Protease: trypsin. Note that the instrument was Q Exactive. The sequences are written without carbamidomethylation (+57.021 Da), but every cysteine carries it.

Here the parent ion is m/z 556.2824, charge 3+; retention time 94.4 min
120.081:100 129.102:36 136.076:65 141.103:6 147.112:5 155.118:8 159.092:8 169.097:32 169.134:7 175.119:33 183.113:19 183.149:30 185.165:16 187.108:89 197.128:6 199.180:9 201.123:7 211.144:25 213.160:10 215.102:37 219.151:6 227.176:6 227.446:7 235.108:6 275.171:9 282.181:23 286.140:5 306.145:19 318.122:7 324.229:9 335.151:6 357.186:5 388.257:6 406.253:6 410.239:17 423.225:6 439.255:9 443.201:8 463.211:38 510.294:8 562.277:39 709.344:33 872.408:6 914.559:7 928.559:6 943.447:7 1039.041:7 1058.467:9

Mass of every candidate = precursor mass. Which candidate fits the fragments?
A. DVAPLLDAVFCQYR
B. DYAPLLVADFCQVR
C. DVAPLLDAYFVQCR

Option C: DVAPLLDAYFVQCR. Looking at matched b and y ions, we get 6 for A, 3 for B and 10 for C.

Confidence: secure
Fragment assignments: [(120.08, "imm. F"), (136.08, "imm. Y"), (141.10, "int AP-CO"), (169.10, "int AP"), (175.12, "y1"), (183.15, "int PL-CO"), (187.11, "a2"), (199.18, "int LL-CO"), (211.14, "int PL"), (215.10, "b2"), (227.18, "int LL"), (235.11, "int AY"), (282.18, "int APL"), (286.14, "b3"), (318.12, "y2-NH3"), (324.23, "int PLL"), (335.15, "y2"), (439.26, "int PLLD"), (463.21, "y3"), (510.29, "int PLLDA"), (562.28, "y4"), (709.34, "y5"), (872.41, "y6"), (943.45, "y7"), (1058.47, "y8")]